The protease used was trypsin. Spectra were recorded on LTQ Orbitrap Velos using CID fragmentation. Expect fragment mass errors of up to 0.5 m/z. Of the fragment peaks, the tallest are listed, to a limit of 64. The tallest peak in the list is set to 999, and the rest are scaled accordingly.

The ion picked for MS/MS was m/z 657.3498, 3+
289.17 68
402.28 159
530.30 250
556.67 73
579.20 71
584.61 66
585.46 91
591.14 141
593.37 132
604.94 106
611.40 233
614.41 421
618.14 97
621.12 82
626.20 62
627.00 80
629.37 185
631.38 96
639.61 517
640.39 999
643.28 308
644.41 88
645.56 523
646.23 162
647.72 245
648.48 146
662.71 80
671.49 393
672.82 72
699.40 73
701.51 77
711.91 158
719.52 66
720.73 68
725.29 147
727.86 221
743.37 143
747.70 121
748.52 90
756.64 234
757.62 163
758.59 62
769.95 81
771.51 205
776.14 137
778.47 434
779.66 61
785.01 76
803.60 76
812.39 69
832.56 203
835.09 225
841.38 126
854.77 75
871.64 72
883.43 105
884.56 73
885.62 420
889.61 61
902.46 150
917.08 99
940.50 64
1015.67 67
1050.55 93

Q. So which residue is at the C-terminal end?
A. Arginine (R)

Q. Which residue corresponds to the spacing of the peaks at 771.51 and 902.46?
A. The match is methionine (M): gap 130.95, residue mass 131.04.

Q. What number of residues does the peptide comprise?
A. Number of residues: 17.

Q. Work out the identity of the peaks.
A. y2 +NR = 289.17 | y3 +L = 402.28 | y4 +Q = 530.30 | y5 +L = 643.28 | y6 +Q = 771.51 | y7 +M = 902.46 | y8 +L = 1015.67 | y10++ +PD = 614.41 | y11++ +N = 671.49 | y12++ +I = 727.86 | y13++ +T = 778.47 | y14++ +I = 835.09 | y15++ +T = 885.62 | b6 = 629.37 | b7 +N = 743.37 | b14++ = 785.01 | b15++ +L = 841.38 | b6-H2O = 611.40 | b7-H2O = 725.29 | b10-H2O = 1050.55 | b13-H2O++ = 711.91 | b14-H2O++ = 776.14 | b15-H2O++ = 832.56 | b16-H2O++ = 889.61 | y5 isotope = 644.41

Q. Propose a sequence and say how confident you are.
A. AETITINPDLMQLQLNR
Posterior probability: 99%

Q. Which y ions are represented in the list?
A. y2, y3, y4, y5, y6, y7, y8, y10, y11, y12, y13, y14 and y15.

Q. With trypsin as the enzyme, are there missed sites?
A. The peptide contains none.